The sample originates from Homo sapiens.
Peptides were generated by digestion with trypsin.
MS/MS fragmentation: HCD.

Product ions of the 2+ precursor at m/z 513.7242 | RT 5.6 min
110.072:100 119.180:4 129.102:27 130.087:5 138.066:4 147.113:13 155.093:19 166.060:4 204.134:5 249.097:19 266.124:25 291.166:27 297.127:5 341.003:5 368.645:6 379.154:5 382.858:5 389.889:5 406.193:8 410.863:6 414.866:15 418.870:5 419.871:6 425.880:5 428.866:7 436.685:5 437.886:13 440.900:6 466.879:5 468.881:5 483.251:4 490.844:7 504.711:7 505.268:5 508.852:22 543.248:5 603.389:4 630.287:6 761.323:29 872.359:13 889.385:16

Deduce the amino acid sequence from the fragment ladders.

With a charge of 2+, the precursor at m/z 513.7242 amounts to 1025.434 Da as a neutral molecule.

From the C-terminus, the y series, with water plus one proton (19.018) as its origin:
y1 147.113: +128.095 = K
y2 204.134: +57.021 = G
y3 291.166: +87.032 = S
y4 406.193: +115.027 = D
y5 543.248: +137.055 = H
y6 630.287: +87.039 = S
y7 761.323: +131.036 = M
y8 889.385: +128.062 = Q
From the last y ion up to MH+: 137.06 = H

Spectrum assigned to HQMSHDSGK (calc. 1025.435 Da).

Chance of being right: 0.99
Fragment assignments:
| m/z | ion |
|---|---|
| 110.072 | imm H |
| 129.102 | y1-H2O |
| 130.087 | y1-NH3 |
| 147.113 | y1 |
| 204.134 | y2 |
| 249.097 | b2-NH3 |
| 266.124 | b2 |
| 291.166 | y3 |
| 368.645 | b6++ |
| 379.154 | b3-H2O |
| 406.193 | y4 |
| 436.685 | y8-NH3++ |
| 543.248 | y5 |
| 630.287 | y6 |
| 761.323 | y7 |
| 872.359 | y8-NH3 |
| 889.385 | y8 |